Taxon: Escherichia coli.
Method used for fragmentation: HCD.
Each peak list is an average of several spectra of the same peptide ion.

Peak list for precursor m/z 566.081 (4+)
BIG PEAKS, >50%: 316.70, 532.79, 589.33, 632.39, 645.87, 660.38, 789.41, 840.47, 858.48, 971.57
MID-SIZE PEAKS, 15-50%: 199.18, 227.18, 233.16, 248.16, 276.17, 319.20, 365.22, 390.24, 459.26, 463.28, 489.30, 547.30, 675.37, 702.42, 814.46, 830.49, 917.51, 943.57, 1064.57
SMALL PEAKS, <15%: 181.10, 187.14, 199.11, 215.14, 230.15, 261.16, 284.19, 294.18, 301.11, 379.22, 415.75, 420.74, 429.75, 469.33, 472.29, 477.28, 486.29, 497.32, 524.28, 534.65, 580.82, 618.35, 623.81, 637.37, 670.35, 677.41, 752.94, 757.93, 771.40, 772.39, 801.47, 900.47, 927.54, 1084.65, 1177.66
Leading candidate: YGIRGIPTLLLFKNGEVAATK 99%
Calculated monoisotopic mass: 2260.2943 Da | Cleavages seen: 15 of 20 | Source protein: Thioredoxin 1 (trxA, P0AA25) | Residues whose order the peaks leave open: Y1-G5, T20-K21
Peak assignments: 181.10 is PT-H2O internal, 187.14 is TL-CO internal, 199.11 is PT internal, 199.18 is LL-CO internal, 215.14 is TL internal, 227.18 is LL internal, 230.15 is y2-H2O, 233.16 is LF-CO internal, 248.16 is y2, 261.16 is LF internal, 276.17 is FK internal, 301.11 is NGE internal, 319.20 is y3, 379.22 is b7²⁺, 390.24 is y4, 420.74 is b8-H2O²⁺, 429.75 is b8²⁺, 459.26 is y9²⁺, 477.28 is b9-H2O²⁺, 486.29 is b9²⁺, 489.30 is y5, 524.28 is y10-NH3²⁺, 532.79 is y10²⁺, 534.65 is y15³⁺, 547.30 is b5, 580.82 is y11-NH3²⁺, 589.33 is y11²⁺, 618.35 is y6, 632.39 is a6, 637.37 is y12-NH3²⁺, 645.87 is y12²⁺, 660.38 is b6, 675.37 is y7, 702.42 is y13²⁺, 752.94 is y14²⁺, 771.40 is y8-H2O, 772.39 is y8-NH3, 789.41 is y8, 801.47 is y15²⁺, 830.49 is a8, 840.47 is b8-H2O, 858.48 is b8, 917.51 is y9, 927.54 is b17-H2O²⁺, 943.57 is a9, 971.57 is b9, 1064.57 is y10, 1084.65 is b10, 1177.66 is y11